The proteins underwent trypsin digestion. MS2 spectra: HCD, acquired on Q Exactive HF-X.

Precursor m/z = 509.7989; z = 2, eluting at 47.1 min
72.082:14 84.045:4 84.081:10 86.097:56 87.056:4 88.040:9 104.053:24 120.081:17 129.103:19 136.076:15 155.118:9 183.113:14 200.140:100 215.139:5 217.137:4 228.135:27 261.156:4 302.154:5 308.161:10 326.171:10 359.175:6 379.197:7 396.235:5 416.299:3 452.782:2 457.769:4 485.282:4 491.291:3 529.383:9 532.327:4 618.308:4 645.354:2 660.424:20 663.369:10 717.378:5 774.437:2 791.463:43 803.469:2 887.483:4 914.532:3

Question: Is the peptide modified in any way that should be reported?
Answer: Nope.

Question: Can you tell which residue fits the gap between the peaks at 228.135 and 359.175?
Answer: A difference of 131.040 is observed; it matches methionine (M), residue mass 131.040.

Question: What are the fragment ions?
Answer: 416.299 y3 +LRK, 529.383 y4 +L, 660.424 y5 +M, 791.463 y6 +M, 396.235 y6(2+), 452.782 y7(2+) +I, 228.135 b2 +NI, 359.175 b3 +M, 129.103 y1-H2O, 774.437 y6-NH3, 87.056 a1, 200.140 a2, 84.081 immonium K-NH3, 86.097 immonium L/I, 104.053 immonium M

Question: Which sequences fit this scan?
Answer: NIMMLLRK
Reliability: confident, 99%